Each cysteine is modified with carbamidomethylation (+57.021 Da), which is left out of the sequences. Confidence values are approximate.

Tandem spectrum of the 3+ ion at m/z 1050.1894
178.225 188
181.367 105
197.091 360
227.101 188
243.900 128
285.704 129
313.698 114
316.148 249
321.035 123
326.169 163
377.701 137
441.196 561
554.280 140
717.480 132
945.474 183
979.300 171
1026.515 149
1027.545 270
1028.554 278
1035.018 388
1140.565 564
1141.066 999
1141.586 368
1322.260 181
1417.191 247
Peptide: [Acetyl]-TATPEVDLPNPYTGTGTIHNPATGAVAGEVR, probability 60% / something unlisted, probability 40%
Fragment ions:
178.225 188 n/a
181.367 105 n/a
197.091 360 b2-H2O
227.101 188 n/a
243.900 128 n/a
285.704 129 n/a
313.698 114 n/a
316.148 249 b3
321.035 123 n/a
326.169 163 PEV internal
377.701 137 n/a
441.196 561 PEVD internal
554.280 140 PEVDL internal
717.480 132 n/a
945.474 183 n/a
979.300 171 n/a
1026.515 149 n/a
1027.545 270 y11
1028.554 278 y11 iso1
1035.018 388 y21++
1140.565 564 y23++
1141.066 999 y23++ iso1
1141.586 368 y12
1322.260 181 n/a
1417.191 247 y28++

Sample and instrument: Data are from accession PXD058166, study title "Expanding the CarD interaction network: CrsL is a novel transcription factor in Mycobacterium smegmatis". This sample is of Mycolicibacterium smegmatis origin. The sample: material: cells; genotype: CarD-FLAG; treatment: anhydrotetracycline induction; dose: 1 ng/mL anhydrotetracycline; time: stationary phase (24 h); medium: Middlebrook 7H9 with 0.2% glycerol and 0.05% Tween 80; extract: anti-FLAG immunoprecipitation eluate. Cleavage enzyme: trypsin. Measured on Orbitrap Fusion Lumos (HCD).